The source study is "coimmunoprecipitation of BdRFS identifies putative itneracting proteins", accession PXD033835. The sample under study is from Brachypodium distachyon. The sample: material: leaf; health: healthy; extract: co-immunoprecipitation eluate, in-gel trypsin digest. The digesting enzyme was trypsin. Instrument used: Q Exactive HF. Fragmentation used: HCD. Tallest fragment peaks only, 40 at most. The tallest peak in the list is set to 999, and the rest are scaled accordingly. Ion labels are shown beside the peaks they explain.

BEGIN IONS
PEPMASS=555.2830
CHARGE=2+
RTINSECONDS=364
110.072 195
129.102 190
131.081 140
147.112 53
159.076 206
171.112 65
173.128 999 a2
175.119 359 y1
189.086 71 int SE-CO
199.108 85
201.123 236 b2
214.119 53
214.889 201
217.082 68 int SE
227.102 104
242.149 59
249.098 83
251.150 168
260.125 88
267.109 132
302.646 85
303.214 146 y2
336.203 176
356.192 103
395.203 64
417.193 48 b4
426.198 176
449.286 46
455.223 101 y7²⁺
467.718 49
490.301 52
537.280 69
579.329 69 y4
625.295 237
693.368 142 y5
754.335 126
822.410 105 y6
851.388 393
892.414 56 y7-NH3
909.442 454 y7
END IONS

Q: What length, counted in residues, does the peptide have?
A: Residues: 9.

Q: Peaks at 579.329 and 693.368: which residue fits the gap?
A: Gap of 114.039 observed, consistent with residue mass 114.043 for asparagine (N).

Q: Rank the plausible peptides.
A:
* SLSENFEKR (0.99)

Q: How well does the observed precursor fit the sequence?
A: The calculated m/z equals 555.2829; accordingly, the error equals +0.1 ppm.

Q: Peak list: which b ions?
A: b2 and b4.

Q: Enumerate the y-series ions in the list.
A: y1, y2, y4, y5, y6 and y7.